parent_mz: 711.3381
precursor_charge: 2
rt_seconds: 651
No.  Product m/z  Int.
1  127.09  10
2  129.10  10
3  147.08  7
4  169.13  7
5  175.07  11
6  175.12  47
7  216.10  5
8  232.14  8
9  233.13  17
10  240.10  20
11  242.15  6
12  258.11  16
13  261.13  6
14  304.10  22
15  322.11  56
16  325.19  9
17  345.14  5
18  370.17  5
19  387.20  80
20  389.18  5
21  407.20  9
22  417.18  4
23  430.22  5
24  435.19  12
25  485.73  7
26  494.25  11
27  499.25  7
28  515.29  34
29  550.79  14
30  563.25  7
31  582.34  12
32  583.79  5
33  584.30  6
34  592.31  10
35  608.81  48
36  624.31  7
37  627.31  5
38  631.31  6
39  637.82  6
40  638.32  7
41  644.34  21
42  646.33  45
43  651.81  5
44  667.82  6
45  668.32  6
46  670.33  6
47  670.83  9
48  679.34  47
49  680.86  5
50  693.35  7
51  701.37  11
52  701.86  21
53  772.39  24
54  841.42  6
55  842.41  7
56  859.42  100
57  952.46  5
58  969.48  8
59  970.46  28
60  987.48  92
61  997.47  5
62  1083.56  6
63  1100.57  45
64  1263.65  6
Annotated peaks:
  147.08 a2
  175.07 b2
  175.12 y1
  216.10 int(QS)
  233.13 int(M(ox)I-CO)
  242.15 int(IQ)
  258.11 b3-CH4SO
  261.13 int(M(ox)I)
  304.10 b3-H2O
  322.11 b3
  345.14 int(SQE)
  370.17 y3-NH3
  387.20 y3
  389.18 int(M(ox)IQ)
  407.20 a4
  417.18 b4-H2O
  430.22 y7++
  435.19 b4
  485.73 y8-NH3++
  494.25 y8++
  499.25 b5-CH4SO
  515.29 y4
  550.79 y9++
  563.25 b5
  592.31 y10-CH4SO++
  624.31 y10++
  627.31 y5-NH3
  644.34 y5
  667.82 y11++
  668.32 y11++ iso1
  679.34 parent-CH4SO++
  772.39 y6
  841.42 y7-H2O
  859.42 y7
  969.48 y8-H2O
  970.46 y8-NH3
  987.48 y8
  1100.57 y9
Putative IDs:
  SSM(ox)IQSQEKPDR | near certain, 99%
Mods: oxidation on M3 | Formula: C56H96N18O23S | Calculated monoisotopic mass: 1420.6616 Da | Precursor error: +0.0 ppm | Intensity explained: 73% | Taxon: Homo sapiens | Stretches of unproven order: P10-D11

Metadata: The sample was taken from Homo sapiens. Experimental condition: clinical group: histologically normal; time: adult; material: monocytes; extract: basic reversed-phase peptide fractionation; method: basic reversed-phase fractionation, LTQ Orbitrap Elite; fraction: 11. Precursor fragmentation: HCD.